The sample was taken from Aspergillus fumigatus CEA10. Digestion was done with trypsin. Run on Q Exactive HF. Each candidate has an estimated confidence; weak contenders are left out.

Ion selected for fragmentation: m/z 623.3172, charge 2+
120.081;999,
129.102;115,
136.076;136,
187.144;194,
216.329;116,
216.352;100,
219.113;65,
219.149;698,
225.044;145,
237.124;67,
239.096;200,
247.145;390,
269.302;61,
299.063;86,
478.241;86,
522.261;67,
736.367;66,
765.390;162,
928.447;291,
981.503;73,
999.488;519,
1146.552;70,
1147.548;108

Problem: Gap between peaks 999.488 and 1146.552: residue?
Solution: Spacing 147.064 -> phenylalanine (F), residue mass 147.068.

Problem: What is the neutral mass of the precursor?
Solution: The m/z less the proton mass (1.00728), all multiplied by 2, is 1244.620 Da.

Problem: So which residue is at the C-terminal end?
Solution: A, alanine.

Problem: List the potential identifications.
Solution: VFAYSRPSTFA (confident, 99%)

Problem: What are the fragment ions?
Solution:
| m/z | ion |
|---|---|
| 120.081 | F immonium |
| 219.149 | a2 |
| 999.488 | y9 |
| 247.145 | b2 |
| 928.447 | y8 |
| 765.390 | y7 |
| 136.076 | Y immonium |
| 478.241 | internal AYSR |
| 1146.552 | y10 |
| 522.261 | y5 |
| 237.124 | y2 |
| 219.113 | y2-H2O |

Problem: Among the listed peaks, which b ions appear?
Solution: b2.

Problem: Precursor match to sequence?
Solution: theoretical_mz=623.3168; error=+0.7 ppm.

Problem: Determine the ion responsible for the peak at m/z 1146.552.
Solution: m/z 1146.552 = y10; the last 10 residues (FAYSRPSTFA), charge 1+.